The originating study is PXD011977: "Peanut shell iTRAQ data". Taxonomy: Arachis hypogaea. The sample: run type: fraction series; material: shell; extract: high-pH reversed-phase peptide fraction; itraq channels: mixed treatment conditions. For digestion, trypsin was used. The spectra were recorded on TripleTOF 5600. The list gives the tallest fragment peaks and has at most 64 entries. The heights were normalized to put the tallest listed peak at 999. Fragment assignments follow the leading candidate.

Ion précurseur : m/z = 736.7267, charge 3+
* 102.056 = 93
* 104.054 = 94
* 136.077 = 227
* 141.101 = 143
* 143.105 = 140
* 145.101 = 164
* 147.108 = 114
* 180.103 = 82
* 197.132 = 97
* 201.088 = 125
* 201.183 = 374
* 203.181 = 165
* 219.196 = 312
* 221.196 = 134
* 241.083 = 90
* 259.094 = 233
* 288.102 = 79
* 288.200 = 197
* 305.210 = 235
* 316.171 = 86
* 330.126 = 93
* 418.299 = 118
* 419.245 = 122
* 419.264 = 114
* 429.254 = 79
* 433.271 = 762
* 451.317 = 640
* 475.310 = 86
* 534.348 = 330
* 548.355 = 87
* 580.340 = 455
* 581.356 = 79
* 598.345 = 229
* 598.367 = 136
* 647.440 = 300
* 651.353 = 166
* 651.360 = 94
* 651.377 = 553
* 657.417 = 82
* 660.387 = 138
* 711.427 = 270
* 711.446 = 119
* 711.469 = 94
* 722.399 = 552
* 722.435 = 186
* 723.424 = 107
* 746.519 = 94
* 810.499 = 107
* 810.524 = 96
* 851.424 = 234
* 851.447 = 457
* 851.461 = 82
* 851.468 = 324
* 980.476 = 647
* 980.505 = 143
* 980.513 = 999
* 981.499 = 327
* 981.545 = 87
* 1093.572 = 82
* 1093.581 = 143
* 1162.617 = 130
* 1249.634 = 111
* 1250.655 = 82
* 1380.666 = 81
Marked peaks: imm E 102.06, imm M 104.05, b1 433.27, y1 451.32, b2 580.34, y2 598.35, y3-CH4SO 647.44, b3 651.38, y3 711.45, y4 810.50, b5 851.46, b6 980.51, b7 1093.58, b8-H2O 1162.62, b9-H2O 1249.63, b10-H2O 1380.67
Top candidate: [+304.2054]-QFAAEEISSMVLM[+15.9949]K[+304.2054] (confident, 99%)
Modifications: an iTRAQ 8-plex tag on the N-terminus, oxidation on M13 and an iTRAQ 8-plex tag on K14
Elemental formula: C83[13C]14H162N22[15N]2O29S2
Theoretical neutral mass: 2207.1791 Da
Error: -9.4 ppm
Bond coverage: 10 of 13
From protein: Heat shock cognate 70 kDa protein (Ahy_B06g081994, A0A444YMG7)
Taxon: Arachis hypogaea
Order taken from the database: A4-E5, S8-M10